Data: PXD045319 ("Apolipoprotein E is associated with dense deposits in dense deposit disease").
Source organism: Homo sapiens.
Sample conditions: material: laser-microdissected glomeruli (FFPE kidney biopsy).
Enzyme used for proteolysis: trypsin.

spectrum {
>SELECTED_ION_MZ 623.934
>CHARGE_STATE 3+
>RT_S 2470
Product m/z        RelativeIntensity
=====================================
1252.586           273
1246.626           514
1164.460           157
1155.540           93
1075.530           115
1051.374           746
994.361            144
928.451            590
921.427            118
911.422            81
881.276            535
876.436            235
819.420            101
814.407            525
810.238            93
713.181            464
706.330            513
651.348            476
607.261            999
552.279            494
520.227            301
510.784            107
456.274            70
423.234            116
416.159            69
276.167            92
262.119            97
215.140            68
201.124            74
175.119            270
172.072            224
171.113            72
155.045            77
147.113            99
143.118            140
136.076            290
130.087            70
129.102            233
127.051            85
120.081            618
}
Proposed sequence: C(+39.99)DSHDDPALGLVSGQC(+57.02)R
Assignment confidence: 0.70
Could also be: none
Fragment matches: internal-LG-CO (143.12) | internal-LG (171.11) | y1 (175.12) | y4 (520.23) | y5 (607.26) | y6 (706.33) | b6 (713.18) | b7 (810.24) | y7 (819.42) | y8 (876.44) | b8 (881.28) | b9 (994.36) | b10 (1051.37) | b11 (1164.46)